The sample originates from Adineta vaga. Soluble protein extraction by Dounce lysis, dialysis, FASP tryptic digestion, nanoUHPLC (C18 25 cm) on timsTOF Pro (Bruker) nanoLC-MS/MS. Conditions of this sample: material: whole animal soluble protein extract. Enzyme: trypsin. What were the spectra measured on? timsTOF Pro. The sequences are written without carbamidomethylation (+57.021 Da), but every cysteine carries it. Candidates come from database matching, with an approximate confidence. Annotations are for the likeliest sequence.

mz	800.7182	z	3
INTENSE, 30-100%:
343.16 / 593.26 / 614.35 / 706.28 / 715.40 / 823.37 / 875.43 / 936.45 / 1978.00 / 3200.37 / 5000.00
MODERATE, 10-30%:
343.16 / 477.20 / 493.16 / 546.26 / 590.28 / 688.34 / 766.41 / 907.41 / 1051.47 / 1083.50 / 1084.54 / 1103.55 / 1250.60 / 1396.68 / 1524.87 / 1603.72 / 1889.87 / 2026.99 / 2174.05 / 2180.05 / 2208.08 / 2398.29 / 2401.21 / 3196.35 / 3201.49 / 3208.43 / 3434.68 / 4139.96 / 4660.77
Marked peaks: [(875.43, "y7"), (715.40, "y6"), (614.35, "y5"), (823.37, "b7"), (936.45, "b8"), (706.28, "b6-H2O"), (343.16, "b3"), (593.26, "b5"), (1103.55, "y9"), (1250.60, "y10"), (1051.47, "b9"), (477.20, "internal DVFD"), (1084.54, "y18-H2O++")]
Proposed sequence: DVQYSMVLDVFDLCTPELQK, probability 99%
Mods: only the fixed ones; Elemental formula: C106H166N24O35S2; Precursor error: -2.5 ppm; Explained intensity: 48%; Cleavages seen: 10 of 19; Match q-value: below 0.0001; Observed mass: 2399.133 Da